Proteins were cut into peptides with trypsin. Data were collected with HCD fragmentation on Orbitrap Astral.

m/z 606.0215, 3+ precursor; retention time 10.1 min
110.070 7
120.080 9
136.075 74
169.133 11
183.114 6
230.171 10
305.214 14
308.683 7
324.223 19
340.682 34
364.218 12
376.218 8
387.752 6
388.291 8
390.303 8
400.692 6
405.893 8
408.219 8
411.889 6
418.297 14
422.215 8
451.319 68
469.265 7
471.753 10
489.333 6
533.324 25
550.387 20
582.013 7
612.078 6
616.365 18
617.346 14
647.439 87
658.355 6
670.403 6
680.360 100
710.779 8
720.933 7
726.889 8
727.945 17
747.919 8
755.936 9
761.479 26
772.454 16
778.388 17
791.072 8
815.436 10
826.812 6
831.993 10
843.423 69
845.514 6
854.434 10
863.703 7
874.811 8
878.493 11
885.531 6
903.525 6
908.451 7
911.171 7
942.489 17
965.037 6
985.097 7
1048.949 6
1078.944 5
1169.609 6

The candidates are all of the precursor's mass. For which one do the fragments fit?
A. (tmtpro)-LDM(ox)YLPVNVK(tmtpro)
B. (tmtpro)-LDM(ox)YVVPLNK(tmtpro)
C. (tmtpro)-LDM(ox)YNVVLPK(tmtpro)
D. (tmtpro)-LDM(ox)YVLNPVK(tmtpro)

D, i.e. (tmtpro)-LDM(ox)YVLNPVK(tmtpro).

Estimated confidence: 0.99
Peaks accounted for: 451.319 y1 | 550.387 y2 | 647.439 y3 | 324.223 y3^2 | 761.479 y4 | 418.297 b1 | 533.324 b2 | 680.360 b3 | 843.423 b4 | 942.489 b5 | 1169.609 b7 | 616.365 b3-CH4SO | 878.493 b5-CH4SO | 390.303 a1 | 136.075 imm. Y | 305.214 whole tag